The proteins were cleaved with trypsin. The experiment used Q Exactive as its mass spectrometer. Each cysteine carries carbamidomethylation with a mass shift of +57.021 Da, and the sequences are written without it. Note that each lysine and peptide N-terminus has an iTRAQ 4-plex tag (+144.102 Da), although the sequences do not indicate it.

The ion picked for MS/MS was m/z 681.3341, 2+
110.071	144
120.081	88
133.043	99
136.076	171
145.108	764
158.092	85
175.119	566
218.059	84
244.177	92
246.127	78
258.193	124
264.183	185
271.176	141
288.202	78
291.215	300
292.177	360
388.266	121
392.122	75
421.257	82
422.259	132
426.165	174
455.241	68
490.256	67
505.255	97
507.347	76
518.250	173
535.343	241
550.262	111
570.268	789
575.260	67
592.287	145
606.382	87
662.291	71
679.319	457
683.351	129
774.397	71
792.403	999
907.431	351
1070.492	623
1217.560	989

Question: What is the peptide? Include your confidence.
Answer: FYDISSGCIR (confident, 99%)

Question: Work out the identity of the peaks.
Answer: 120.081 = imm F; 133.043 = imm C(cam); 136.076 = imm Y; 145.108 = cleaved tag; 158.092 = y1-NH3; 175.119 = y1; 218.059 = internal-GC; 264.183 = a1; 271.176 = y2-NH3; 288.202 = y2; 292.177 = b1; 392.122 = internal-SSGC; 455.241 = b2; 505.255 = y4; 570.268 = b3; 575.260 = y5-NH3; 592.287 = y5; 662.291 = y6-NH3; 679.319 = y6; 683.351 = b4; 774.397 = y7-H2O; 792.403 = y7; 907.431 = y8; 1070.492 = y9

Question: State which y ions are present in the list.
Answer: y1, y2, y4, y5, y6, y7, y8 and y9.

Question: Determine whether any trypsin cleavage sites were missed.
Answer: The peptide contains none.